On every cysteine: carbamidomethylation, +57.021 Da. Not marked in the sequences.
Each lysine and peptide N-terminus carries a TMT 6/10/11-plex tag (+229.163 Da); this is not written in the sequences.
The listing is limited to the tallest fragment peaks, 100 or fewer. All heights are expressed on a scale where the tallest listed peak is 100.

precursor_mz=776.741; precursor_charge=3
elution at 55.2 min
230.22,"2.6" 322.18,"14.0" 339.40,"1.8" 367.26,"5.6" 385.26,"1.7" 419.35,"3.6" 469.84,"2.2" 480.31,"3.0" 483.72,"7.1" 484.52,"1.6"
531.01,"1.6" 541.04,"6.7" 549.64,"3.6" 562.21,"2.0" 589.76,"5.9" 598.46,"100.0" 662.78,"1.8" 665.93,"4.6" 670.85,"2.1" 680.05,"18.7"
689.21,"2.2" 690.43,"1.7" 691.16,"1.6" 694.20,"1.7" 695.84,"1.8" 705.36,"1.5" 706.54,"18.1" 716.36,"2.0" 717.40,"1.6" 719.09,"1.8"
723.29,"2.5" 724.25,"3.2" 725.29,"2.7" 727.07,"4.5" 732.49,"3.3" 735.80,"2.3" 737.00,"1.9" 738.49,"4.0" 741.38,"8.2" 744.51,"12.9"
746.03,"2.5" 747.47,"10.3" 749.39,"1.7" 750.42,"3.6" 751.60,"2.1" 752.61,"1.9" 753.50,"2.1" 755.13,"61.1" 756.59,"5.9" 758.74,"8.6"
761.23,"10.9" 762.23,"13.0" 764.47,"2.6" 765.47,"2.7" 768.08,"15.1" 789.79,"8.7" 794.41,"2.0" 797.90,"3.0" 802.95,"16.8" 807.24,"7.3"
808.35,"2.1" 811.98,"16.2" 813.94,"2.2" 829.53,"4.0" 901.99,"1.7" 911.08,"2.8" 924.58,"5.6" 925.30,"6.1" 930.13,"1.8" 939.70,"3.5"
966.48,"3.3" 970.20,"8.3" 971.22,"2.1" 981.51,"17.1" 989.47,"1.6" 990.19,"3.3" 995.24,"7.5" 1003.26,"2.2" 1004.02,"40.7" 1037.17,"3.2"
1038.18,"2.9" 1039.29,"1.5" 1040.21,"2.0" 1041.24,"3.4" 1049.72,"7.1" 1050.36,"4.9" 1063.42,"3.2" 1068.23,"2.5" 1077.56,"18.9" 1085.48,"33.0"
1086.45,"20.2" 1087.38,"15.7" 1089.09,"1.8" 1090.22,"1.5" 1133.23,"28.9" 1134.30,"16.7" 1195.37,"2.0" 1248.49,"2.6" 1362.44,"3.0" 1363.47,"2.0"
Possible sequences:
#1 HIKENDYYTPTGEFR 0.99
Mods: only the fixed ones; Chemical formula: C100[13C]8H160N24[15N]2O31; Theoretical neutral mass: 2327.1952 Da; Explained intensity: 48%; Bond coverage: 11 of 14; From protein: Dolichyl-diphosphooligosaccharide--protein glycosyltransferase subunit STT3A (STT3A, P46977); Position in protein: 611-625; Measured neutral mass: 2327.201 Da; Order not fixed by the main ion series: K3-E4, P10-T11, G12-E13
Assigned peaks: 322.18 (y2); 367.26 (b1); 480.31 (b2); 483.72 (b4^2+); 598.46 (b6^2+); 680.05 (b7^2+); 689.21 (y6-NH3); 706.54 (y6); 761.23 (b8^2+); 802.95 (b9-H2O^2+); 807.24 (y7); 808.35 (y7 iso1); 811.98 (b9^2+); 911.08 (b11^2+); 966.48 (b4); 970.20 (y8); 971.22 (y8 iso1); 981.51 (y14^2+); 1004.02 (b13^2+); 1077.56 (b14^2+); 1133.23 (y9); 1134.30 (y9 iso1); 1248.49 (y10); 1362.44 (y11); 1363.47 (y11 iso1)

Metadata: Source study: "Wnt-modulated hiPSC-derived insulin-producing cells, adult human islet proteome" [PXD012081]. The analysed material came from Homo sapiens. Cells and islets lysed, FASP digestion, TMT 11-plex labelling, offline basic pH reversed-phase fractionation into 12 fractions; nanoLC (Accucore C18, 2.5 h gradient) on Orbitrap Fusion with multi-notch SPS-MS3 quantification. Experimental condition: run type: fraction series; material: hiPSC-derived pancreatic endocrine cells and adult pancreatic islets (mixed in TMT pool); extract: basic pH reversed-phase peptide fraction. Protein digestion was performed with trypsin. These are CID spectra acquired on Orbitrap Fusion. Low-resolution MS/MS; allow 0.5 m/z on fragment masses.